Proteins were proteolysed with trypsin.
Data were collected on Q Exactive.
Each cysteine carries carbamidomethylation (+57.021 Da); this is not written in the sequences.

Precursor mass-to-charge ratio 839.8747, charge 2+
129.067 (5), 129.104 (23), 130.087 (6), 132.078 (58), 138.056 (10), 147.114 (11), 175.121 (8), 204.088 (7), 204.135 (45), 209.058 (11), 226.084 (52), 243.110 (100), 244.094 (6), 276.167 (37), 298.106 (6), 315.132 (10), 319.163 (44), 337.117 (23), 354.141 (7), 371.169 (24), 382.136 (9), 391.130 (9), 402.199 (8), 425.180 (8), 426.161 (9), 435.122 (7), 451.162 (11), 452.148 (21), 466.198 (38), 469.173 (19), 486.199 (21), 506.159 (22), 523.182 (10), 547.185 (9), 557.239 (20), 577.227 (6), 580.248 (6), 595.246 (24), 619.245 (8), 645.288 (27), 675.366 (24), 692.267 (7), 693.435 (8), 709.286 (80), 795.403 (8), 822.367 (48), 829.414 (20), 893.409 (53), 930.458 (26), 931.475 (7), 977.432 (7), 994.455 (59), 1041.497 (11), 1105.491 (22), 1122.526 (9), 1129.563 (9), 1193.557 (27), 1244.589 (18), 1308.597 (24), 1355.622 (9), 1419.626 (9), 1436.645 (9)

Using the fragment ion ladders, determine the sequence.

The precursor m/z of 839.8747 at charge 2+ translates to a neutral mass of 1677.735 Da.

y ladder from the C-terminus, baseline water + proton = 19.018:
y1 147.114: +128.096 = K
y2 204.135: +57.021 = G
y3 319.163: +115.028 = perhaps D
y4 466.198: +147.035 = M(+15.99)
y5 595.246: +129.048 = E
y6 709.286: +114.040 = N
y7 822.367: +113.081 = L/I
y8 893.409: +71.042 = A
y9 994.455: +101.046 = T
y10 1122.526: +128.071 = Q
y11 1193.557: +71.031 = A
y12 1308.597: +115.040 = D
y13 1436.645: +128.048 = Q
MH+ minus the last y ion: 242.10 = a mass that would fit N + Q

The b ions, taken from the N-terminus, build up from a proton (1.007):
b2 243.110: +242.103 = a mass that would fit N + Q
b3 371.169: +128.059 = Q
b4 486.199: +115.030 = D
b5 557.239: +71.040 = A

These singly charged ions give only part of the sequence: (242.103 Da)QDAQTALNEM[Oxidation](115.028 Da)GK. L = Leu or Ile.

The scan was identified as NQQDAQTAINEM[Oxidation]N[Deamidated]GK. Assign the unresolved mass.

- NQ: calculated 242.102, observed 242.103
- N[Deamidated]: calculated 115.027, observed 115.028
Peptide mass: 1677.726 Da (calculated).

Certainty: 99%
Peak assignments: 147.114 (y1 +K) | 204.135 (y2 +G) | 319.163 (y3 +N[Deamidated]) | 466.198 (y4 +M[Oxidation]) | 595.246 (y5 +E) | 709.286 (y6 +N) | 822.367 (y7 +I) | 893.409 (y8 +A) | 994.455 (y9 +T) | 1122.526 (y10 +Q) | 1193.557 (y11 +A) | 1308.597 (y12 +D) | 1436.645 (y13 +Q) | 243.110 (b2 +NQ) | 371.169 (b3 +Q) | 486.199 (b4 +D) | 557.239 (b5 +A) | 129.104 (y1-18) | 130.087 (y1-17) | 402.199 (y4-64) | 577.227 (y5-18) | 645.288 (y6-64) | 692.267 (y6-17) | 829.414 (y8-64) | 930.458 (y9-64) | 977.432 (y9-17) | 1105.491 (y10-17) | 1129.563 (y11-64) | 1244.589 (y12-64) | 1419.626 (y13-17) | 226.084 (b2-17) | 354.141 (b3-17) | 469.173 (b4-17) | 244.094 (internal QD) | 315.132 (internal QDA) | 391.130 (internal NEM[Oxidation]) | 506.159 (internal NEM[Oxidation]N[Deamidated])